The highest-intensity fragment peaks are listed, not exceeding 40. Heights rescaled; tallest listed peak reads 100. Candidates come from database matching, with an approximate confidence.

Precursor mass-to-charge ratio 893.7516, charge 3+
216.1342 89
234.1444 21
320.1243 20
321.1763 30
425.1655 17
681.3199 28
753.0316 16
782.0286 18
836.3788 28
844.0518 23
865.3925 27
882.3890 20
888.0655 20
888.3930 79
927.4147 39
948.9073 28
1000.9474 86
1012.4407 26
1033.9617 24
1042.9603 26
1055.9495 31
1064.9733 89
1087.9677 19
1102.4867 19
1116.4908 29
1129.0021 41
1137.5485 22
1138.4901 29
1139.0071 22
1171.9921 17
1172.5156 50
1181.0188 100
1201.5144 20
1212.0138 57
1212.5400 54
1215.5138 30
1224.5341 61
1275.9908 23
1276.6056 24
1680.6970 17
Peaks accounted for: {"888.0655": "precursor-NH3³⁺", "1000.9474": "y17²⁺", "1012.4407": "b18²⁺", "1087.9677": "y19²⁺", "1138.4901": "y20²⁺"}
Best candidate: KQFTSSTSYNRGDSTFESKSYKM
P(correct): 60%

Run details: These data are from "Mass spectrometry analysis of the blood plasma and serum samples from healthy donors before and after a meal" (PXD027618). Source species: Homo sapiens. Sample conditions: material: blood serum; clinical group: healthy; extract: endogenous peptides (below 10 kDa ultrafiltrate, C18 desalted). No digest: the peptides were measured without adding a protease. Acquired on Q Exactive HF.